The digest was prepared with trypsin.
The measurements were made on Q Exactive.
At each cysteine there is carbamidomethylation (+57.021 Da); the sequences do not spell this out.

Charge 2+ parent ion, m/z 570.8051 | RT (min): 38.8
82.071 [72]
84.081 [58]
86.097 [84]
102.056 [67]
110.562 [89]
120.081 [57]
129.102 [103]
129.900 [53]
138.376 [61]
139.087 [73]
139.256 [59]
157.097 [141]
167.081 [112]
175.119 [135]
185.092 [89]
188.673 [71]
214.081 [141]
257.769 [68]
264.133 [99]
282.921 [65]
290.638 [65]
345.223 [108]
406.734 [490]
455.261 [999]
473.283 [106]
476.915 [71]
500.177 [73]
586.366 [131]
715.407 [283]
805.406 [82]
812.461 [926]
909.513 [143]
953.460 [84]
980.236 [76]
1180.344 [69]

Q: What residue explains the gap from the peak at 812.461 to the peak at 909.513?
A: It works out to 97.052, which fits proline (P) (residue mass 97.053).

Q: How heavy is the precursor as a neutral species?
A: It is 1139.596 Da, since (m/z − 1.00728) × 2 gives that value.

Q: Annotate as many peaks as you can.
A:
175.119: y1+ +R
345.223: y3+ +AV
473.283: y4+ +Q
586.366: y5+ +L
715.407: y6+ +E
812.461: y7+ +P
406.734: y7++
909.513: y8+ +P
455.261: y8++
214.081: b3-H2O+
157.097: internal-SP-CO
167.081: internal-SP-H2O
185.092: internal-SP
86.097: Imm-L/I
102.056: Imm-E

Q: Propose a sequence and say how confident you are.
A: GSSPPELQAVR (confident, 99%)

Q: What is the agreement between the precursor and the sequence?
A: The deviation from the calculated m/z of 570.8040 is +1.9 ppm.

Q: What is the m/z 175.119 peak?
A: The ion at m/z 175.119 is y1+, corresponding to the last residue (R), charge 1+.

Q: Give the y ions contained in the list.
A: y1, y3, y4, y5, y6, y7 and y8.

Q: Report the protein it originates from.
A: Coatomer subunit epsilon (COPE, A0A671YVX1), residues 80 to 90.